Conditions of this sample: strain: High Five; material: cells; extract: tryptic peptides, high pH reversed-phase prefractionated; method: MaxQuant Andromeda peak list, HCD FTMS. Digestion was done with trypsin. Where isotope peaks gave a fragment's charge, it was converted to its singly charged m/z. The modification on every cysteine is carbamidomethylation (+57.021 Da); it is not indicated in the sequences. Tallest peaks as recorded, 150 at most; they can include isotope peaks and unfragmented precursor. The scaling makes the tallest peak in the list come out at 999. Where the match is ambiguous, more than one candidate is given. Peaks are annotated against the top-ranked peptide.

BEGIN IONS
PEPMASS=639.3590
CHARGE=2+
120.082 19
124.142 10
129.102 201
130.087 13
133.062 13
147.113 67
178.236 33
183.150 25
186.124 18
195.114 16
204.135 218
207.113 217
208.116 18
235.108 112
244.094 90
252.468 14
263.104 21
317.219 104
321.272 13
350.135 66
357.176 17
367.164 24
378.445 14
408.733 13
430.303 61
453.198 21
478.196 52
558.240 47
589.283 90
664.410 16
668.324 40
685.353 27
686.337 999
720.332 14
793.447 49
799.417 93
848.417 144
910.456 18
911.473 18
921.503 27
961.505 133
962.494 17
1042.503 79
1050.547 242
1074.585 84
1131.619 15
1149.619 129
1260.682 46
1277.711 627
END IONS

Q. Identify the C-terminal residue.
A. That is lysine (K).

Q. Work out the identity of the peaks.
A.
- y1 +K, 147.113
- y2 +G, 204.135
- y3 +L, 317.219
- y4 +L, 430.303
- y6 +AY, 664.410
- y7 +E, 793.447
- y8 +Q, 921.503
- y9 +E, 1050.547
- y10 +V, 1149.619
- b6, 685.353
- b7 +Y, 848.417
- b8 +L, 961.505
- b9 +L, 1074.585
- y1-18, 129.102
- y1-17, 130.087
- y2-18, 186.124
- b6-17, 668.324
- p, 1277.711
- internal VEQ, 357.176

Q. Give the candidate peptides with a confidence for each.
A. KVEQEAYLLGK (very strong)